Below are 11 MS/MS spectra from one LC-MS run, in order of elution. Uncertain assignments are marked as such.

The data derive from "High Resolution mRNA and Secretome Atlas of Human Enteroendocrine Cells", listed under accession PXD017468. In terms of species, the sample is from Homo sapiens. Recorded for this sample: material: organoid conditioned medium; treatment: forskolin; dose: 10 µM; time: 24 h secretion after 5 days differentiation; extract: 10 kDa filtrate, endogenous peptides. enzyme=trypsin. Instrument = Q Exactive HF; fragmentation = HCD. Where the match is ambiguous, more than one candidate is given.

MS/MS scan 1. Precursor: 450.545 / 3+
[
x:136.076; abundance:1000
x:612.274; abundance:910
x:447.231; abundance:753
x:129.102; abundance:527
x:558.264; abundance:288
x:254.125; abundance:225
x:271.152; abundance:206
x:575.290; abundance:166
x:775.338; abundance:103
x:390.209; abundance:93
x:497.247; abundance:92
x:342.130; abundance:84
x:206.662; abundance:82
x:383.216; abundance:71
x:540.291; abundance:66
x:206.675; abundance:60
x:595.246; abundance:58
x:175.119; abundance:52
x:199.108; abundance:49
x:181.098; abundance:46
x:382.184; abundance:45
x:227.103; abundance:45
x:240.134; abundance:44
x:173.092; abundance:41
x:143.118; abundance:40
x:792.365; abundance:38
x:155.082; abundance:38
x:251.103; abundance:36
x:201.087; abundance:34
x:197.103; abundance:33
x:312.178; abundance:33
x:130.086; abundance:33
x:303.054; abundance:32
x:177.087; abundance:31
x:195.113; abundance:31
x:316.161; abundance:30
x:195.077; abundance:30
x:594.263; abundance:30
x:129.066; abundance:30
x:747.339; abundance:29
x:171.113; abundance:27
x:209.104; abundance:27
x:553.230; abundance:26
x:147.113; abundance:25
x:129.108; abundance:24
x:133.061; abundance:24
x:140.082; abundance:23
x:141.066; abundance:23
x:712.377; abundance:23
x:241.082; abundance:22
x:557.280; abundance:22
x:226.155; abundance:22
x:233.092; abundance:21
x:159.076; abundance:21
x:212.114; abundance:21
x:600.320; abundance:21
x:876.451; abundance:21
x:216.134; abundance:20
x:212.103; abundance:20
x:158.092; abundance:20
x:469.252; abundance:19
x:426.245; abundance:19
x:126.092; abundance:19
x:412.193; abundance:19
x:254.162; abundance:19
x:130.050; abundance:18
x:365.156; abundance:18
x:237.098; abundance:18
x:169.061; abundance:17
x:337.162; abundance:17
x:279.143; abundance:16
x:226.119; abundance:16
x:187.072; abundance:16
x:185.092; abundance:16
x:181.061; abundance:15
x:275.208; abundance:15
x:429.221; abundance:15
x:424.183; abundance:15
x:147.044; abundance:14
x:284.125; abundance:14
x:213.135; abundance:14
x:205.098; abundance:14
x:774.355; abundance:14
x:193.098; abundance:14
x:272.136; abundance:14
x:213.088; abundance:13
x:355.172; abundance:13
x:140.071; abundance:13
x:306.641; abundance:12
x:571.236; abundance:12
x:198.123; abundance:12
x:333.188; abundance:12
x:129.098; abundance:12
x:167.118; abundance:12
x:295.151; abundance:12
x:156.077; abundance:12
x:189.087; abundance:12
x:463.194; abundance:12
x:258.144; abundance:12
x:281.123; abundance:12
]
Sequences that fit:
#1 NRPEDYQGGRTG | 0.99
Share of listed intensity explained: 65%; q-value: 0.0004; From protein: Protein disulfide-isomerase A6 (PDIA6, Q15084)
Ions assigned: 136.08 = imm Y | 612.27 = b5 | 447.23 = y5 | 558.26 = y6-NH3 | 254.13 = b2-NH3 | 271.15 = b2 | 575.29 = y6 | 775.34 = b6 | 390.21 = y4 | 497.25 = b4 | 342.13 = int(PED) | 595.25 = b5-NH3 | 199.11 = int(PE-CO) | 227.10 = int(PE) | 177.09 = y2 | 316.16 = y3-NH3 | 594.26 = b5-H2O | 747.34 = a6 | 557.28 = y6-H2O | 159.08 = y2-H2O | 158.09 = y3-H2O++ | 469.25 = a4 | 254.16 = int(RP) | 279.14 = y6-H2O++ | 429.22 = y5-H2O | 306.64 = b5++ | 333.19 = y3

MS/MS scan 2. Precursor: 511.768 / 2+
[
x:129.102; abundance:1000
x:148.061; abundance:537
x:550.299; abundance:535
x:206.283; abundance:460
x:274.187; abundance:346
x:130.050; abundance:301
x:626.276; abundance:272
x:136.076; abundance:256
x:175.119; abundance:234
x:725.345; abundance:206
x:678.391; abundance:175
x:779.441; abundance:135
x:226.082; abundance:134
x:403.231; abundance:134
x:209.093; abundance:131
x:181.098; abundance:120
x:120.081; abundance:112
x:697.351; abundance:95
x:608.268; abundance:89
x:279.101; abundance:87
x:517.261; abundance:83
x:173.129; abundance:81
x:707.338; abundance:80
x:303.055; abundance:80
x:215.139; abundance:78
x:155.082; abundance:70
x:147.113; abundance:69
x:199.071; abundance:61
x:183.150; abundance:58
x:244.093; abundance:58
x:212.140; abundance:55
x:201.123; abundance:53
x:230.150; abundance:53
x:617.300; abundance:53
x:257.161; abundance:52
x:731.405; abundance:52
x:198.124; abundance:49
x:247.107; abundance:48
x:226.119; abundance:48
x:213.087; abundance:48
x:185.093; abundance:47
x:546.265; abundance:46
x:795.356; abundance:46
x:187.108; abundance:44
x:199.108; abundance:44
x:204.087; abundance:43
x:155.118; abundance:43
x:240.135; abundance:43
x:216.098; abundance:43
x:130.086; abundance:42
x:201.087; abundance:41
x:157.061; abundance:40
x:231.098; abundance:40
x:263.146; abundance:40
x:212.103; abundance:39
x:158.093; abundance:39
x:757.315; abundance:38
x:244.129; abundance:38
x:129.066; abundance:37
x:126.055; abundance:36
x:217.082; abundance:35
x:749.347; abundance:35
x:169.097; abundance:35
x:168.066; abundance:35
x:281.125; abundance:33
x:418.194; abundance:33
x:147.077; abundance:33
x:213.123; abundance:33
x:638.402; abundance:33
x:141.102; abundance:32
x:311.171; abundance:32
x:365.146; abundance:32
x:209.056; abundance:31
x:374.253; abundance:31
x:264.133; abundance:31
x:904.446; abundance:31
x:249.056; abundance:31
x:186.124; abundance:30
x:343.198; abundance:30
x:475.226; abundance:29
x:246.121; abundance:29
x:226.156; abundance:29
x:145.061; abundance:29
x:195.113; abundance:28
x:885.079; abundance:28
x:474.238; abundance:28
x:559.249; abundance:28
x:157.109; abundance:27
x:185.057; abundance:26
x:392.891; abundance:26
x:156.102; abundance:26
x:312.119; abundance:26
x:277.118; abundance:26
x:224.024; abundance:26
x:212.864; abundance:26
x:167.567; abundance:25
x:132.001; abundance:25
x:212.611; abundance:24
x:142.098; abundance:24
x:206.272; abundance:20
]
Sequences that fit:
#1 ENTKFEVR | 0.99
Share of listed intensity explained: 24%; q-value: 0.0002; From protein: Secretogranin-1 (CHGB, P05060)
Ions assigned: 550.30 = y4 | 274.19 = y2 | 175.12 = y1 | 678.39 = y5 | 779.44 = y6 | 226.08 = b2-H2O | 403.23 = y3 | 120.08 = imm F | 244.09 = b2 | 257.16 = y2-NH3 | 216.10 = a2 | 158.09 = y1-NH3 | 749.35 = b6 | 157.11 = y1-H2O

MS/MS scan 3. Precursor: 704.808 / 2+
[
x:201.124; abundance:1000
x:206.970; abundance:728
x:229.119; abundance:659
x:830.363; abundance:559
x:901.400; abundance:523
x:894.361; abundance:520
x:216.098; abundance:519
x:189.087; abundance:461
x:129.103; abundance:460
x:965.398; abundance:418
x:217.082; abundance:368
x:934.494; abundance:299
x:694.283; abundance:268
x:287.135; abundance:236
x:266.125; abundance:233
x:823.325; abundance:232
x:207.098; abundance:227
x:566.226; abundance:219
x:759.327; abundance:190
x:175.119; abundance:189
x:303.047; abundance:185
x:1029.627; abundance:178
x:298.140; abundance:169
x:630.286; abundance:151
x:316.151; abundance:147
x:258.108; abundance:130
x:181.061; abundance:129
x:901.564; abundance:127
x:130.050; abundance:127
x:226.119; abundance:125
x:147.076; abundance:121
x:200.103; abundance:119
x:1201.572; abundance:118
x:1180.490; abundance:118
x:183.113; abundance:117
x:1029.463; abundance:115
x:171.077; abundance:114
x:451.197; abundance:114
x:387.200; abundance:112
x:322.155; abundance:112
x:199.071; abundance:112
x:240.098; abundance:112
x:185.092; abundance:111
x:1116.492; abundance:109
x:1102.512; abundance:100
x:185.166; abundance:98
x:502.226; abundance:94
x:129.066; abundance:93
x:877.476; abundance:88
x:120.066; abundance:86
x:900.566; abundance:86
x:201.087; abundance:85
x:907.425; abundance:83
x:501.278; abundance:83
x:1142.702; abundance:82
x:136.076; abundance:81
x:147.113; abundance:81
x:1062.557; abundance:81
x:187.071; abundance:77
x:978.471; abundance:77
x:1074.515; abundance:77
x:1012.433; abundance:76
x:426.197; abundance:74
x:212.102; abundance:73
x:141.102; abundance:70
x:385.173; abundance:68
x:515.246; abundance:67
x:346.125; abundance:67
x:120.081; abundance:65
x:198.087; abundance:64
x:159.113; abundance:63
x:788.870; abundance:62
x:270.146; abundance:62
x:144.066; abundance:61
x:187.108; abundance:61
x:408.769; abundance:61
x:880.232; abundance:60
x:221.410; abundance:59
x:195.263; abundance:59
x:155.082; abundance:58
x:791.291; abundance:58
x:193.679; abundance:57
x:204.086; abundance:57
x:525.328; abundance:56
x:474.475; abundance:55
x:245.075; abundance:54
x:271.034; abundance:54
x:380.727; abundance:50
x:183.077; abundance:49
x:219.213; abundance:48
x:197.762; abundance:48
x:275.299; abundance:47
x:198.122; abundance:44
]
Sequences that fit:
#1 DLSQAAEQDEM[Oxidation]R | 0.99
Share of listed intensity explained: 43%; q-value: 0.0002; From protein: Somatostatin (SST, P61278)
Ions assigned: 201.12 = a2 | 229.12 = b2 | 830.36 = y7-CH4SO | 901.40 = y8-CH4SO | 894.36 = y7 | 965.40 = y8 | 694.28 = y5 | 287.14 = int(SQA) | 823.33 = y6 | 566.23 = y4 | 759.33 = y6-CH4SO | 175.12 = y1 | 298.14 = b3-H2O | 630.29 = y5-CH4SO | 316.15 = b3 | 1180.49 = y10 | 1029.46 = y9-CH4SO | 451.20 = y3 | 387.20 = y3-CH4SO | 322.16 = y2 | 1116.49 = y10-CH4SO | 502.23 = y4-CH4SO | 426.20 = b4-H2O | 515.25 = b5

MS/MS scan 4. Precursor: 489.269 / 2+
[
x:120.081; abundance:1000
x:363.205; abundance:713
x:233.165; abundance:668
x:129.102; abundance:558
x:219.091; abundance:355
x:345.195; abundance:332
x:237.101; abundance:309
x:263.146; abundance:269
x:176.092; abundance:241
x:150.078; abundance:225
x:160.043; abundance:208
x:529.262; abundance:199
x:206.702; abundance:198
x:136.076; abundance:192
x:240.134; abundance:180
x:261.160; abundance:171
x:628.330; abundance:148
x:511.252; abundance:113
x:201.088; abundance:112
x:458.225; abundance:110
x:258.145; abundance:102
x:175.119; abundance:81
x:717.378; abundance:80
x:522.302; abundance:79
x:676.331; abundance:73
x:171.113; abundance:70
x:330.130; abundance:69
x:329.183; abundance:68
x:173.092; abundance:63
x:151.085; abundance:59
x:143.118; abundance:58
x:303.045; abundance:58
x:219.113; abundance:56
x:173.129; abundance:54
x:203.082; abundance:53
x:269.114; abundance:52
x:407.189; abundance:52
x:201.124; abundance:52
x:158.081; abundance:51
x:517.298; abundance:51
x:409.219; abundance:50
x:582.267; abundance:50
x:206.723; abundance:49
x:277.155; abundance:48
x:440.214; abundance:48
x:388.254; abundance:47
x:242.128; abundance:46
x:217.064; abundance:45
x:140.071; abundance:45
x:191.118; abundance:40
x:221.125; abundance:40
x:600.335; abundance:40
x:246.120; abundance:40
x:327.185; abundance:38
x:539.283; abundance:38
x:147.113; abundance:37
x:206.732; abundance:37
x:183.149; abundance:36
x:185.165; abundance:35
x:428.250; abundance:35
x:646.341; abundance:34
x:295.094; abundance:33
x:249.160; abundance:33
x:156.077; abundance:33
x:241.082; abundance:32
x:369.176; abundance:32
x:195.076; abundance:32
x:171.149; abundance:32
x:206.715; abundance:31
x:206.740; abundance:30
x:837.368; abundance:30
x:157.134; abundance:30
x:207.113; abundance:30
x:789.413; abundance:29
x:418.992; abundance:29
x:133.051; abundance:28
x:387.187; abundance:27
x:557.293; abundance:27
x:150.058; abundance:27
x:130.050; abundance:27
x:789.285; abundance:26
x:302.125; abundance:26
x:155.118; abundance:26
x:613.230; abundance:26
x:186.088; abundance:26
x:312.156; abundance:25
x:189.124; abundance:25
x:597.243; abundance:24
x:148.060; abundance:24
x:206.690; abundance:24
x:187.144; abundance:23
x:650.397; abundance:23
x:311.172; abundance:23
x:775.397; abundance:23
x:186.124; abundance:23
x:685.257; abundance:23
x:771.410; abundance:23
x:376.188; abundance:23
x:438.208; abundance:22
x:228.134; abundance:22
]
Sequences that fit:
#1 LFAEEKAVA | 0.65
Ions assigned: 120.08 = imm F | 233.17 = a2 | 261.16 = b2 | 628.33 = y6-H2O | 458.23 = int(AEEK) | 717.38 = y7 | 171.11 = y2-H2O | 330.13 = int(AEE) | 329.18 = int(EKA) | 517.30 = y5 | 388.25 = y4 | 428.25 = int(EKAV) | 646.34 = y6 | 369.18 = int(EEK-H2O) | 789.41 = b7 | 387.19 = int(EEK) | 189.12 = y2 | 311.17 = int(EKA-H2O) | 771.41 = b7-H2O

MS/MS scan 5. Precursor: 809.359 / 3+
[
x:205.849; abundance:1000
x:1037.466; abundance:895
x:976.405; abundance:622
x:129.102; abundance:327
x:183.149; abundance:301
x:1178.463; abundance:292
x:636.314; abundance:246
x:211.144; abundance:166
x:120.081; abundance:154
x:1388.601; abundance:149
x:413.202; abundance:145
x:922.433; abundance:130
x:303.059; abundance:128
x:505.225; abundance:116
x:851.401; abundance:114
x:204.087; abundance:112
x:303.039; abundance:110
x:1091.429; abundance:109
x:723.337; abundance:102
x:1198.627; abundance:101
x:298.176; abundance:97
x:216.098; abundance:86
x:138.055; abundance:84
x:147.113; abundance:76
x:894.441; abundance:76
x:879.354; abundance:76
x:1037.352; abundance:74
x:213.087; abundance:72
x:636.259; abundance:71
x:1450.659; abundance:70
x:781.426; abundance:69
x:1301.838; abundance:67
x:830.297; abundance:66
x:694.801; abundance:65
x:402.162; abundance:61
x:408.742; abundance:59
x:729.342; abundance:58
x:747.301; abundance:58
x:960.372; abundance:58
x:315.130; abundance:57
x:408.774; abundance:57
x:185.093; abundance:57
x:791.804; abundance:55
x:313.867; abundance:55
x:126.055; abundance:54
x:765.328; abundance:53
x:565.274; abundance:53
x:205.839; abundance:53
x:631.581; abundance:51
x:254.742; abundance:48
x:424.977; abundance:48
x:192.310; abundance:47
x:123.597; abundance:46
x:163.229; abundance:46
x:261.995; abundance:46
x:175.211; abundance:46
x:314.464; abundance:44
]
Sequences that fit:
#1 SRSFSASQADPLSDPDQMNEDK at M+1 | 0.99
Share of listed intensity explained: 63%; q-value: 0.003; From protein: Pro-glucagon (GCG, P01275)
Ions assigned: 1037.47 = b10 | 976.41 = y8 | 129.10 = y1-H2O | 183.15 = int(PL-CO) | 1178.46 = y10 | 636.31 = b6 | 211.14 = int(PL) | 120.08 = imm F | 1388.60 = y12 | 413.20 = int(DPLS) | 922.43 = b9 | 505.23 = y4 | 851.40 = b8 | 1091.43 = y9 | 723.34 = b7 | 298.18 = int(PLS) | 216.10 = int(SQ) | 147.11 = y1 | 894.44 = a9 | 879.35 = y7 | 213.09 = int(DP) | 636.26 = y5 | 694.80 = y12++ | 402.16 = int(SQAD) | 747.30 = y6-NH3 | 315.13 = int(QAD) | 185.09 = int(DP-CO) | 565.27 = b5

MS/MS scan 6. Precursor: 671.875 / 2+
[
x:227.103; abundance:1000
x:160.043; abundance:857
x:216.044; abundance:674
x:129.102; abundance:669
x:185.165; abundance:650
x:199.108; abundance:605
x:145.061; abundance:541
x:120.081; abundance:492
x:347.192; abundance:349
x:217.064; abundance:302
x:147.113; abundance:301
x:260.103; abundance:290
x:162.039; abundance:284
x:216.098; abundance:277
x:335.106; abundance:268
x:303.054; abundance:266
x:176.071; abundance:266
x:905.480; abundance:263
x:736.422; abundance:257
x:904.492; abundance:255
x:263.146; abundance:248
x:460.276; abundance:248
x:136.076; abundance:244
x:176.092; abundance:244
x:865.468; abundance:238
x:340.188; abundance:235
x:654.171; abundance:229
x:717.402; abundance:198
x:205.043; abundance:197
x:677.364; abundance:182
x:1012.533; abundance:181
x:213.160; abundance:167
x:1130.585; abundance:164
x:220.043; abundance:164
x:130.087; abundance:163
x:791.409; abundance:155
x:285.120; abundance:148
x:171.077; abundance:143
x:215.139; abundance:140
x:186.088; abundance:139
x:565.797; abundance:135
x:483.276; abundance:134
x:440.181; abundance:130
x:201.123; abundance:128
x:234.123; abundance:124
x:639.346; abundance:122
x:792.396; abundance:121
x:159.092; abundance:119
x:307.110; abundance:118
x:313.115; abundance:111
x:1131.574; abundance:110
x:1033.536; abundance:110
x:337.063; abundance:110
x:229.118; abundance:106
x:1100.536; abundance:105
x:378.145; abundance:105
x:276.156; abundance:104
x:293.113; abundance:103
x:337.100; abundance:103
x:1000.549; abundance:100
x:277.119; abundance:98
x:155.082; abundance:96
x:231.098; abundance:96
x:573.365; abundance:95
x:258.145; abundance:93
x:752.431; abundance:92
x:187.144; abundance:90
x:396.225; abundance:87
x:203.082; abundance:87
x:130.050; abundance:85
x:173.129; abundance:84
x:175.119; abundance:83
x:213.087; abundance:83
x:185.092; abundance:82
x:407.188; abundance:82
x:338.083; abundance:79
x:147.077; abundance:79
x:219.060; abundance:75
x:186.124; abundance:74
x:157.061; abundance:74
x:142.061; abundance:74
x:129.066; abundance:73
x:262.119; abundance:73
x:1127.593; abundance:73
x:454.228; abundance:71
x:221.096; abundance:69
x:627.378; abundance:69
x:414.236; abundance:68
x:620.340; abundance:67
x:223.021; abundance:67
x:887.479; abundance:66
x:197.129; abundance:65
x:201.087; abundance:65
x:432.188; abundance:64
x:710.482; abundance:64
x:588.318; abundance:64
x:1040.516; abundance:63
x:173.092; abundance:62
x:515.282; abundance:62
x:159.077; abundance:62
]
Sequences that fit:
#1 VIPELNGKLTGMA | 0.90
Share of listed intensity explained: 11%; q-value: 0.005; From protein: Glyceraldehyde-3-phosphate dehydrogenase (GAPDH, P04406)
Ions assigned: 185.17 = a2 | 904.49 = y9 | 677.36 = y7 | 213.16 = b2 | 1130.59 = y11 | 791.41 = y8 | 565.80 = y11++ | 1033.54 = y10 | 221.10 = y2 | 620.34 = y6

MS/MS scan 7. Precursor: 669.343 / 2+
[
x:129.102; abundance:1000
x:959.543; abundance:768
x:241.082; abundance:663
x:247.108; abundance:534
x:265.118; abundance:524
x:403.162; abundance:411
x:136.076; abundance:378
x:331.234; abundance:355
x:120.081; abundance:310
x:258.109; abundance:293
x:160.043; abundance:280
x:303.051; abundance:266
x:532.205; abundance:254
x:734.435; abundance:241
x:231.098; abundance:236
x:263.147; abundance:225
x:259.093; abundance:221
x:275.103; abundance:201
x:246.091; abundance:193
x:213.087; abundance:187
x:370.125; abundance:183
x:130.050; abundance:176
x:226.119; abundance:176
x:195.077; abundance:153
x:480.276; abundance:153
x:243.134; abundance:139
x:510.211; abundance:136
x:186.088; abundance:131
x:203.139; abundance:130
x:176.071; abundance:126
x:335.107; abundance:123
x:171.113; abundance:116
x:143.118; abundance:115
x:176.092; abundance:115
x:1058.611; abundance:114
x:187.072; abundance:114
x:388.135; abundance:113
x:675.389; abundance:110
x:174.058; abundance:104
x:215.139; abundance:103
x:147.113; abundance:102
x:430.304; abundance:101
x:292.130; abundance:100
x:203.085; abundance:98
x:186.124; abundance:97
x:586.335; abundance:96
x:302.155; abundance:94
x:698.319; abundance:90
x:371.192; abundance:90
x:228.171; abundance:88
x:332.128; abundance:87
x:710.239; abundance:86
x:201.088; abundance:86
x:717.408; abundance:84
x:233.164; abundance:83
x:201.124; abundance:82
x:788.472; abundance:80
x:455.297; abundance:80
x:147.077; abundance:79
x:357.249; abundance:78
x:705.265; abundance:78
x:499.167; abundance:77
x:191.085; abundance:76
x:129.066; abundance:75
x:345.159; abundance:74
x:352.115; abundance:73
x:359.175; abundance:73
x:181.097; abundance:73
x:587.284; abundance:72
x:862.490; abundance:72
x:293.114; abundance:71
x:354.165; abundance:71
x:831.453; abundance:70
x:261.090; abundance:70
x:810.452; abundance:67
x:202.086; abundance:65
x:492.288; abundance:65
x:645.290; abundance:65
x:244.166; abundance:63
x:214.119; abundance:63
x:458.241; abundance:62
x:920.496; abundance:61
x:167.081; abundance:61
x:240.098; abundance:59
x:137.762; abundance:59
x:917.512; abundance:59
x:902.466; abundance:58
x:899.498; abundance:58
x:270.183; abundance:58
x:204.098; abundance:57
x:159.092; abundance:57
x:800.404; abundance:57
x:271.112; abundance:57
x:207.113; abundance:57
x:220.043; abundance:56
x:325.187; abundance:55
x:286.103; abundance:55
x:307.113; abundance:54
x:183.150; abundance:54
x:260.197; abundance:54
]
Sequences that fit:
#1 EYQELMNVKLA | 0.99
Share of listed intensity explained: 19%; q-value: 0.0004
Ions assigned: 265.12 = a2 | 403.16 = b3-H2O | 136.08 = imm Y | 331.23 = y3 | 532.21 = b4-H2O | 275.10 = b2-H2O | 203.14 = y2 | 675.39 = y6 | 430.30 = y4 | 788.47 = y7 | 293.11 = b2 | 645.29 = b5-H2O | 917.51 = y8 | 899.50 = y8-H2O

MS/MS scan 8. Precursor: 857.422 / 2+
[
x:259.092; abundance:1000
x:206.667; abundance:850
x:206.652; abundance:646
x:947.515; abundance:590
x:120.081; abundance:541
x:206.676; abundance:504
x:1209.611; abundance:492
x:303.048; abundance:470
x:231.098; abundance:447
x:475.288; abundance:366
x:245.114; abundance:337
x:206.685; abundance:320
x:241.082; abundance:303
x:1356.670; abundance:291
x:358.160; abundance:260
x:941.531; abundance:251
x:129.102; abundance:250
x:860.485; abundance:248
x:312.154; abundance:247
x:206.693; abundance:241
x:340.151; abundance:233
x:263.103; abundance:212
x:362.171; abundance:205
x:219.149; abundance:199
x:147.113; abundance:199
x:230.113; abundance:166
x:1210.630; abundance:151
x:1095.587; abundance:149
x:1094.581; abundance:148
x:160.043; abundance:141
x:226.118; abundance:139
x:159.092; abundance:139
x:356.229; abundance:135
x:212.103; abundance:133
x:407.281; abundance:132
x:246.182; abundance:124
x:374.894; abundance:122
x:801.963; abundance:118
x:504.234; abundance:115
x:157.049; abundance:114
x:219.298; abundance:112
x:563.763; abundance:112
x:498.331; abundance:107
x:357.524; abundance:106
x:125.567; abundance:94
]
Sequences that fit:
#1 EEVFDFSSGQITQVK | 0.99
Share of listed intensity explained: 53%; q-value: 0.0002; From protein: Exportin-1 (XPO1, O14980)
Ions assigned: 259.09 = b2 | 947.52 = y9 | 120.08 = imm F | 1209.61 = y11 | 231.10 = a2 | 475.29 = y4 | 241.08 = b2-H2O | 1356.67 = y12 | 358.16 = b3 | 129.10 = y1-H2O | 860.49 = y8 | 340.15 = b3-H2O | 263.10 = int(FD) | 362.17 = int(VFD) | 147.11 = y1 | 230.11 = int(TQ) | 1095.59 = y10 iso1 | 1094.58 = y10 | 356.23 = y3-H2O | 212.10 = int(TQ-H2O) | 246.18 = y2

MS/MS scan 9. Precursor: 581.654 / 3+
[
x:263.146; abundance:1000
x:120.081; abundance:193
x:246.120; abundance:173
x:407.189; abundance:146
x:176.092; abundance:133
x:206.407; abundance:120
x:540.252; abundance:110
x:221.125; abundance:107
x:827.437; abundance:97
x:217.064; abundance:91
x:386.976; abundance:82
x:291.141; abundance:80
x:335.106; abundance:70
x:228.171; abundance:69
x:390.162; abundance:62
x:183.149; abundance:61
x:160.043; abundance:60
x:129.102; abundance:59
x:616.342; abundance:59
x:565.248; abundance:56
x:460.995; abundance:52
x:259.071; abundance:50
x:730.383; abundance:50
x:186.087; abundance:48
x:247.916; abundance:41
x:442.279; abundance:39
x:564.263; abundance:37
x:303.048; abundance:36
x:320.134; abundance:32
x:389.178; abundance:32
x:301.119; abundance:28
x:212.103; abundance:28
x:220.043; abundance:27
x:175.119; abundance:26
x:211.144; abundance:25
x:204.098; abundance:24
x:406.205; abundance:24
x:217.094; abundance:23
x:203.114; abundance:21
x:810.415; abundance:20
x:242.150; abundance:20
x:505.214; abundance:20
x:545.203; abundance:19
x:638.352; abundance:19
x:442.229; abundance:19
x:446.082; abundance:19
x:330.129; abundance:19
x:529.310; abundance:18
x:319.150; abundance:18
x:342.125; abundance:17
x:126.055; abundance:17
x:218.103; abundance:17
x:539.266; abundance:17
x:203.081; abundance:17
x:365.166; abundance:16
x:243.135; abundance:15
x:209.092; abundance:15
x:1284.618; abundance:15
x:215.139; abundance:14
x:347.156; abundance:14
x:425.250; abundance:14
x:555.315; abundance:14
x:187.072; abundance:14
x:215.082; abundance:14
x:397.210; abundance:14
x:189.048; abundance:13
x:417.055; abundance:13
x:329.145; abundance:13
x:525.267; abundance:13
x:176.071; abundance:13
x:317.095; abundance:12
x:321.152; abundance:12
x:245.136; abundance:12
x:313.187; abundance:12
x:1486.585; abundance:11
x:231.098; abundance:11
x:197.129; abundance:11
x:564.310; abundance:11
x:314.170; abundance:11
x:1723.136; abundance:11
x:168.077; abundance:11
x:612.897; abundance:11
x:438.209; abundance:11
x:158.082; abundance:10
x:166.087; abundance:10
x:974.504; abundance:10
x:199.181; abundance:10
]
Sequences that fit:
#1 IQAELLTFPNSSPGLR | 0.90
Share of listed intensity explained: 14%; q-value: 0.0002; From protein: Cadherin-1 (CDH1, P12830)
Ions assigned: 120.08 = imm F | 827.44 = y8 | 616.34 = y6 | 730.38 = y7 | 442.28 = y4 | 175.12 = y1 | 810.42 = y8-NH3 | 242.15 = b2 | 442.23 = b4 | 529.31 = y5 | 425.25 = y4-NH3 | 555.32 = b5 | 313.19 = b3 | 974.50 = y9

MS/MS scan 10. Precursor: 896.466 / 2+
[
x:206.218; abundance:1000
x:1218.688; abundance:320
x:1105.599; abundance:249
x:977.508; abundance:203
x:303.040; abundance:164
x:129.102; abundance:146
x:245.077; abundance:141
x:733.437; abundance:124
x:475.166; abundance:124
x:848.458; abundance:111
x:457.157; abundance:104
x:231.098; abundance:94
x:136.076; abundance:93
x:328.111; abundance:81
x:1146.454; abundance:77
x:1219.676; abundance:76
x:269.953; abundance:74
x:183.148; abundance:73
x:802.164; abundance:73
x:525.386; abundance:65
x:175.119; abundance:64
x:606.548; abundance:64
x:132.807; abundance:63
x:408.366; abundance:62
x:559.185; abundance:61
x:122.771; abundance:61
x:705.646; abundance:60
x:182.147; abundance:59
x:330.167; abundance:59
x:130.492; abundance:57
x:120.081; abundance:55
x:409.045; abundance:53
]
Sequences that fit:
#1 DETEVLKEDIIQGFR | 0.99
Share of listed intensity explained: 40%; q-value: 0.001; From protein: X-ray repair cross-complementing protein 5 (XRCC5, P13010)
Ions assigned: 1218.69 = y10 | 1105.60 = y9 | 977.51 = y8 | 245.08 = b2 | 733.44 = y6 | 475.17 = b4 | 848.46 = y7 | 457.16 = b4-H2O | 328.11 = b3-H2O | 175.12 = y1 | 330.17 = int(TEV) | 120.08 = imm F

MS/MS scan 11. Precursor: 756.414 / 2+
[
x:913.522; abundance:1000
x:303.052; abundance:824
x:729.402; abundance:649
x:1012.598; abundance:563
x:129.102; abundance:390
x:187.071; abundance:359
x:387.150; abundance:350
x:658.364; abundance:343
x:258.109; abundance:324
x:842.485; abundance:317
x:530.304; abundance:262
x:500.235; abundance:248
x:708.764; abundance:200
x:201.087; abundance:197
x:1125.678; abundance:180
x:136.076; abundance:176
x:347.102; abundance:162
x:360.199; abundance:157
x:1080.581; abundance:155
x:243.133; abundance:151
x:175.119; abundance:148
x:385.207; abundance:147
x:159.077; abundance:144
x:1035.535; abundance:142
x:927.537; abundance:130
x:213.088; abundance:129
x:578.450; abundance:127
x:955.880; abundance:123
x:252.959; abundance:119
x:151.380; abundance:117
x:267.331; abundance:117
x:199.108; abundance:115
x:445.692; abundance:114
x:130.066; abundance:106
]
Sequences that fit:
#1 DAAELVALAQAVNAR | 0.99
Share of listed intensity explained: 63%; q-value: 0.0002; From protein: Ubiquitin-like modifier-activating enzyme 1 (UBA1, P22314)
Ions assigned: 913.52 = y9 | 729.40 = y7 | 1012.60 = y10 | 187.07 = b2 | 387.15 = b4 | 658.36 = y6 | 258.11 = b3 | 842.49 = y8 | 530.30 = y5 | 500.24 = b5 | 201.09 = int(AE) | 1125.68 = y11 | 360.20 = y3 | 243.13 = int(EL) | 175.12 = y1 | 385.21 = int(AAEL) | 159.08 = a2